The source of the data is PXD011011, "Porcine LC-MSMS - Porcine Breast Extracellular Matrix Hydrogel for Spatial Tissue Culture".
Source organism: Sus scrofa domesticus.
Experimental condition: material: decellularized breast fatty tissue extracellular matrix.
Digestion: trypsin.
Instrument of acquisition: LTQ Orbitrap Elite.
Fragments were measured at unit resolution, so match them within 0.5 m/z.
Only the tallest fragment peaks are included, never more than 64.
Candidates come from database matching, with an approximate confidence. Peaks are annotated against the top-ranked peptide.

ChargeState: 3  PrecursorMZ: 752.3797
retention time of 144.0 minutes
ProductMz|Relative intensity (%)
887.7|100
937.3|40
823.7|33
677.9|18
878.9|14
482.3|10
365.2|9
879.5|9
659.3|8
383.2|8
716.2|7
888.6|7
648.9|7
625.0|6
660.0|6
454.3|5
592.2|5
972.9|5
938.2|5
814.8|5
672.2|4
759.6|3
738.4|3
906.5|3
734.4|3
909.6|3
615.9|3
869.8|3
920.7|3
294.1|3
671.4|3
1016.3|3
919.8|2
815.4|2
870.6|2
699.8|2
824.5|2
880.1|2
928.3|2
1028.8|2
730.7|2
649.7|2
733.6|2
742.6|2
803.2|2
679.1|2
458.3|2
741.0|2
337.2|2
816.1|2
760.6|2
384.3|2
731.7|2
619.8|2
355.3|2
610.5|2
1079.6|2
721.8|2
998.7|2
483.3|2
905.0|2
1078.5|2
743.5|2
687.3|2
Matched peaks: b3-H2O at 294.1; b4-H2O at 365.2; b4 at 383.2; b4 M+1 at 384.3; b5 at 482.3; b5 M+1 at 483.3; y11²⁺ at 615.9; y12²⁺ at 659.3; y19³⁺ at 677.9; b7 at 738.4; y14²⁺ at 759.6; y15²⁺ at 823.7; y16-NH3²⁺ or y16-H2O²⁺ at 878.9; y16²⁺ at 887.7; y17²⁺ at 937.3; y19²⁺ at 1016.3
Sequence: [-17.0265]-QISAVQQSISDAEQRGENALK - 0.99
Mods: cyclisation to pyroglutamate on the N-terminus
Chemical formula: C93H155N29O36
Theoretical neutral mass: 2254.1190 Da
Share of listed intensity explained: 63%
Measured neutral mass: 2254.117 Da
Order taken from the database: Q1-I2, S3-A4, S8-I9, D11-K21